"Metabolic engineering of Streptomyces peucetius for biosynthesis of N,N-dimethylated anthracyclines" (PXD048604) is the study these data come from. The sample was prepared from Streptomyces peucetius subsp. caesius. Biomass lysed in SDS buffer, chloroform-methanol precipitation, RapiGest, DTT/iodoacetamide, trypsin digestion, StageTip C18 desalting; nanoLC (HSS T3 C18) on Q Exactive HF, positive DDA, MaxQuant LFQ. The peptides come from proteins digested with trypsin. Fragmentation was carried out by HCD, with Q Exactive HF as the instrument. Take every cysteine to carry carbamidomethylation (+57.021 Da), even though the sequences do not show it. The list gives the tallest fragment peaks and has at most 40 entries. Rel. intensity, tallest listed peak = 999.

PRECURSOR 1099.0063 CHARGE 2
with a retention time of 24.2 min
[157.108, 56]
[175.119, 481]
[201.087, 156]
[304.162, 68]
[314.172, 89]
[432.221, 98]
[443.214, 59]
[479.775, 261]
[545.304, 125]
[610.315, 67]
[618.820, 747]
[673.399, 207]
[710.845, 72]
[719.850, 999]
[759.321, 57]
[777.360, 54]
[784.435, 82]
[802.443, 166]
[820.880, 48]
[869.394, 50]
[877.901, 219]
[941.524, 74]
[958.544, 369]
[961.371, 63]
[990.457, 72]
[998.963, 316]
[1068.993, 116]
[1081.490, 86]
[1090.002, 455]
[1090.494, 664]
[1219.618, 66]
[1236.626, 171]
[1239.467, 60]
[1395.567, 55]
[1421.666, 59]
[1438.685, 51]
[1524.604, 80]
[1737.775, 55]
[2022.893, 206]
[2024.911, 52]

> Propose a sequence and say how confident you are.
AEIENSDSDYDREKLQER 99%

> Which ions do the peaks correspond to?
157.108: y(1)-H2O, 175.119: y(1), 201.087: b(2), 304.162: y(2), 314.172: b(3), 432.221: y(3), 443.214: b(4), 545.304: y(4), 618.820: y(9)++, 673.399: y(5), 710.845: y(11)-H2O++, 719.850: y(11)++, 759.321: b(7), 777.360: y(12)++, 784.435: y(6)-H2O, 802.443: y(6), 820.880: y(13)++, 869.394: y(14)-NH3++, 877.901: y(14)++, 941.524: y(7)-NH3, 958.544: y(7), 961.371: b(9), 990.457: y(16)-NH3++, 998.963: y(16)++, 1090.002: precursor-H2O++, 1090.494: precursor-NH3++, 1219.618: y(9)-NH3, 1236.626: y(9), 1239.467: b(11), 1395.567: b(12), 1421.666: y(11)-NH3, 1438.685: y(11), 1524.604: b(13), 1737.775: y(14)-NH3, 2022.893: b(17)

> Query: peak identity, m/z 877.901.
At m/z 877.901 the ion is y(14)++, which denotes the last 14 residues (NSDSDYDREKLQER), charge 2+.